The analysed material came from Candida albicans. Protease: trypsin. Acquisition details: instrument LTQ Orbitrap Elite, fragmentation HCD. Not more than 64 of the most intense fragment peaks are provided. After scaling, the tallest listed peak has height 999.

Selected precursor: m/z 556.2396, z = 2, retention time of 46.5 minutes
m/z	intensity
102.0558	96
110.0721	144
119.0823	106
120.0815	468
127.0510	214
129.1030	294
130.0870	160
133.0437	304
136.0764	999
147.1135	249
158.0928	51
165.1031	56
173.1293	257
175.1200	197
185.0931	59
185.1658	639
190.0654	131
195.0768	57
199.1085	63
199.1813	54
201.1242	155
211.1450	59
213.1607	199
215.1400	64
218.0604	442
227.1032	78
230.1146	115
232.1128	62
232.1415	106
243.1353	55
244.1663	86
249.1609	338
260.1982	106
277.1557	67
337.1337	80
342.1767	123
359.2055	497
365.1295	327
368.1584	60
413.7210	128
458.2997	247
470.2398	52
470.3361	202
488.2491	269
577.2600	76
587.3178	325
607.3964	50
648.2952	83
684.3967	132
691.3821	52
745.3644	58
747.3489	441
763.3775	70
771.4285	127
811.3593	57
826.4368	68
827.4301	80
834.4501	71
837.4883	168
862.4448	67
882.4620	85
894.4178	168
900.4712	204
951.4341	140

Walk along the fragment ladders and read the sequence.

Precursor (2+) at m/z 556.2396: neutral mass 1110.465 Da.

y series from the C-terminal end, starting value H2O + H+ (19.018):
y1 175.1200: +156.1022 = R
y3 359.2055: +184.0855 = a gap that may be P + S (this step gives no order)
y4 488.2491: +129.0436 = E
y5 587.3178: +99.0687 = V
y6 747.3489: +160.0311 = C(+57.02)
y7 894.4178: +147.0689 = F
y8 951.4341: +57.0163 = G
Beyond the last y ion, up to the whole peptide (MH+): 160.04 = C(+57.02)

We read the b series from the N-terminus, starting from a proton (1.007):
b2 218.0604: +217.0531 = a gap that may be C(+57.02) + G (this step gives no order)
b3 365.1295: +147.0691 = F

Partial sequence: C(cam)GFC(cam)VE[gap 184.0855]R.

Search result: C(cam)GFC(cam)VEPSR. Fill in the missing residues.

184.0855: PS, 184.085 by calculation
The whole peptide comes to 1110.459 Da, against 1110.465 measured.

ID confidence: high
Explained peaks: 102.0558 immonium E, 120.0815 immonium F, 133.0437 a1, 158.0928 y1-NH3, 175.1200 y1, 190.0654 a2, 218.0604 b2, 337.1337 a3, 342.1767 y3-NH3, 359.2055 y3, 365.1295 b3, 470.2398 y4-H2O, 488.2491 y4, 587.3178 y5, 747.3489 y6, 894.4178 y7, 951.4341 y8
Further peaks fit a co-eluting peptide: VIESPEPTIK, 2+, precursor 556.82. Ions: 147.1135 y1, 213.1607 b2, 260.1982 y2, 458.2997 y4, 684.3967 y6, 771.4285 y7, 900.4712 y8